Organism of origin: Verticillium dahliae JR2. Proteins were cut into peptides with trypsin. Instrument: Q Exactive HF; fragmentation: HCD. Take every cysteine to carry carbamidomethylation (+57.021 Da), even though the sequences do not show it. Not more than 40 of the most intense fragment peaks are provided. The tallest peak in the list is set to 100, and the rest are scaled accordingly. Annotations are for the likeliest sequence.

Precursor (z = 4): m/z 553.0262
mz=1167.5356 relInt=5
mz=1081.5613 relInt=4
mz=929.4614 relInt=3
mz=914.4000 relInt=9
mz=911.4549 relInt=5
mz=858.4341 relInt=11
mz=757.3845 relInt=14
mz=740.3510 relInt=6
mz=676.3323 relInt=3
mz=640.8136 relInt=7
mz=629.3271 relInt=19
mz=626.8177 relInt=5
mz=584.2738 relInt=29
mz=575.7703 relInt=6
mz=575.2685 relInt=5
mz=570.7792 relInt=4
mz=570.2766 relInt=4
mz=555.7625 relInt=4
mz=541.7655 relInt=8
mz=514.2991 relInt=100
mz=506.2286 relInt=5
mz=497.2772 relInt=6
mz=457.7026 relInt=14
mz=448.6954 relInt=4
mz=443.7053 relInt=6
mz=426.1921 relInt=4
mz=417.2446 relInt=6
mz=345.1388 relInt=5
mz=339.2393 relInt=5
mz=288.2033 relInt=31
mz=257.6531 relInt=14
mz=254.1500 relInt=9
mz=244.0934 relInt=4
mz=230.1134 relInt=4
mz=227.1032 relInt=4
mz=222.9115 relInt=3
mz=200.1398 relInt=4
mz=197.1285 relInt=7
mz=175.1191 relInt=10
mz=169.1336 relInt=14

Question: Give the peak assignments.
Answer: 514.2991 y4; 288.2033 y2; 584.2738 b10²⁺; 629.3271 y5; 757.3845 y6; 257.6531 y4²⁺; 457.7026 b7²⁺; 169.1336 PV-CO internal; 858.4341 y7; 175.1191 y1; 914.4000 b7; 254.1500 PVG internal; 640.8136 b11²⁺; 197.1285 PV internal; 417.2446 y3; 497.2772 y4-NH3; 740.3510 y6-NH3; 575.7703 b10-H2O²⁺ isotope; 911.4549 y8-H2O; 1167.5356 b10; 506.2286 b8²⁺; 345.1388 TQD internal; 575.2685 b10-H2O²⁺; 230.1134 TQ internal; 426.1921 b3; 244.0934 QD internal; 1081.5613 y10-H2O; 555.7625 b9²⁺; 448.6954 b7-H2O²⁺; 227.1032 PE internal; 929.4614 y8; 676.3323 b12²⁺

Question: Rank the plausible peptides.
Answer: KCHLNTCPVGIATQDPELR - almost certain

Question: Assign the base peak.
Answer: m/z 514.2991 is y4: the last 4 residues (PELR), charge 1+.

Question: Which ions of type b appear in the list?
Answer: b3, b7, b8, b9, b10, b11 and b12.

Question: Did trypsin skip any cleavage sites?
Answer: Yes, 1; the enzyme did not cut after K1.